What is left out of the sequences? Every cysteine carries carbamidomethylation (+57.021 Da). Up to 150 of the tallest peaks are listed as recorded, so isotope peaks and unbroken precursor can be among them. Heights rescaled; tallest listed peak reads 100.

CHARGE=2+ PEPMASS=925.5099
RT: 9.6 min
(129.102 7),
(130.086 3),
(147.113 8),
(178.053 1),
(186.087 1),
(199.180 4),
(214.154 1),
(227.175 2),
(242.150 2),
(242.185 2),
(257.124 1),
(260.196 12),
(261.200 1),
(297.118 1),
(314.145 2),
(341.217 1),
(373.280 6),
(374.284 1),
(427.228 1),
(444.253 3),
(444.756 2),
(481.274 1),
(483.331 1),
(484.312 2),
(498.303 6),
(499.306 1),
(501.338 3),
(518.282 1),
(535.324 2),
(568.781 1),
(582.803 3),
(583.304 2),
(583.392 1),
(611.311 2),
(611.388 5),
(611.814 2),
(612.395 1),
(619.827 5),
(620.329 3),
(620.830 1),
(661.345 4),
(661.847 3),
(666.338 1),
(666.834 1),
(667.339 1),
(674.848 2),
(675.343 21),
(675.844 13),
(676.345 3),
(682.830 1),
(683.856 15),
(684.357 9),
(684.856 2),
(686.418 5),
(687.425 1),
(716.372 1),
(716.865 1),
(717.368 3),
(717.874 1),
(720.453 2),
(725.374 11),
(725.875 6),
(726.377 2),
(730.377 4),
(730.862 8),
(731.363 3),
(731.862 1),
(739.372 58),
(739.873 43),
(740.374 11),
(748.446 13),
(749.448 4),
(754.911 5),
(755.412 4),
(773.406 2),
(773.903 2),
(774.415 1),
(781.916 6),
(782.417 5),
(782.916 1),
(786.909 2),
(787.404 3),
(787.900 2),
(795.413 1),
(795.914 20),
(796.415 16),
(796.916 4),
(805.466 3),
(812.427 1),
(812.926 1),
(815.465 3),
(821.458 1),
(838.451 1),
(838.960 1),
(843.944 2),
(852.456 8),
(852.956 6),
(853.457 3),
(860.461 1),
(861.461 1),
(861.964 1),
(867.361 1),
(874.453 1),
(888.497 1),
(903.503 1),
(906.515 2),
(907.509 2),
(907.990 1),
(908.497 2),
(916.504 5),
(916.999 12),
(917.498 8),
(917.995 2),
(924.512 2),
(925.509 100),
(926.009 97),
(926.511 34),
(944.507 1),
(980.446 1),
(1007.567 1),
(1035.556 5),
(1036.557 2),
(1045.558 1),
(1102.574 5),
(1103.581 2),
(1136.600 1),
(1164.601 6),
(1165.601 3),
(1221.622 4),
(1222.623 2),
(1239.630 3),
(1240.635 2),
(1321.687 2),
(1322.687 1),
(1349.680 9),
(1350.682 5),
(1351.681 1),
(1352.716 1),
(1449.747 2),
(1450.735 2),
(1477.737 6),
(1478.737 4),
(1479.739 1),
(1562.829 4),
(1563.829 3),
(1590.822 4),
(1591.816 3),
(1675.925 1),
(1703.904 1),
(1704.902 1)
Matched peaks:
- precursor(2+), 925.51
- precursor(2+) isotope, 926.01
- b(13)(2+), 739.37
- b(13)(2+) isotope, 739.87
- precursor(2+) 2nd isotope, 926.51
- b(12)(2+), 675.34
- b(14)(2+), 795.91
- b(14)(2+) isotope, 796.42
- b(6), 748.45
- b(12)(2+) isotope, 675.84
- y(2), 260.20
- precursor-17(2+), 917.00
- b(13)(2+) 2nd isotope, 740.37
- b(12), 1349.68
- y(1), 147.11
- b(13)-17(2+), 730.86
- precursor-17(2+) isotope, 917.50
- b(15)(2+), 852.46
- y(1)-18, 129.10
- b(15)(2+) isotope, 852.96
- b(13), 1477.74
- y(3), 373.28
- b(10), 1164.60
- b(4), 498.30
- precursor-18(2+), 916.50
- b(9), 1035.56
- y(13)(2+), 754.91
- b(12) isotope, 1350.68
- y(10), 1102.57
- b(5), 611.39
- y(6), 686.42
- b(6) isotope, 749.45
- y(13)(2+) isotope, 755.41
- b(14)(2+) 2nd isotope, 796.92
- a(14), 1562.83
- b(14), 1590.82
- b(13) isotope, 1478.74
- a(2), 199.18
- b(11), 1221.62
- b(10)(2+), 582.80
- b(14)-17(2+), 787.40
- y(11), 1239.63
- b(13)-17(2+) isotope, 731.36
- a(14) isotope, 1563.83
- y(4), 501.34
- y(1)-17, 130.09
- b(10) isotope, 1165.60
- b(12)(2+) 2nd isotope, 676.35
- b(15)(2+) 2nd isotope, 853.46
- b(14) isotope, 1591.82
- y(7), 815.47
- b(7), 805.47
- b(11)(2+), 611.31
- y(10) isotope, 1103.58
- b(9) isotope, 1036.56
- a(12), 1321.69
- a(13), 1449.75
- precursor-17(2+) 2nd isotope, 918.00
- y(2)-18, 242.19
- b(11) isotope, 1222.62
- b(8), 906.52
- y(4)-17, 484.31
- b(14)-18(2+), 786.91
- b(11)(2+) isotope, 611.81
- int(GQQ), 314.15
- y(11) isotope, 1240.64
- b(2), 227.18
- b(10)(2+) isotope, 583.30
- int(QI), 242.15
- b(14)-17(2+) isotope, 787.90
- a(6), 720.45
- b(15)-17(2+), 843.94
- int(QI-28), 214.15
- a(10), 1136.60
- b(15), 1703.90
- b(5) isotope, 612.40
- a(5), 583.39
- b(12)-18(2+), 666.34
- y(6) isotope, 687.43
- b(13) 2nd isotope, 1479.74
- y(2) isotope, 261.20
- y(14)(2+), 812.43
- a(12) isotope, 1322.69
- y(4)-18, 483.33
- int(GQ), 186.09
- b(9)(2+), 518.28
- b(15) isotope, 1704.90
- b(12) 2nd isotope, 1351.68
- b(12)-18(2+) isotope, 666.83
- y(12), 1352.72
- y(8), 944.51
- y(14)(2+) isotope, 812.93
- a(9), 1007.57
- b(4)-17, 481.27
- y(9), 1045.56
- b(12)-18(2+) 2nd isotope, 667.34
- int(QQ), 257.12
- y(3) isotope, 374.28
- int(GQQI), 427.23
- b(4) isotope, 499.31
- b(13)-17(2+) 2nd isotope, 731.86
- b(8)-18, 888.50
- y(15)-17(2+), 860.46
Likeliest peptide: IIDRIHGTEEGQQILK (confidence 99%)
PTMs: none
Elemental formula: C80H136N24O26
Cleavages seen: 14 of 15
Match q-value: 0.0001
Precursor neutral mass: 1849.005 Da

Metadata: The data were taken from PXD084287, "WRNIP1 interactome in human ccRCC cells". The sample is from Homo sapiens. Conditions of this sample: strain: 786-O; material: cell lysate immunoprecipitate; health: clear cell renal cell carcinoma; treatment: MG132; time: 6 h; extract: anti-WRNIP1 immunoprecipitation. Enzyme used for proteolysis: trypsin. Fragmentation: HCD; instrument: Q Exactive HF.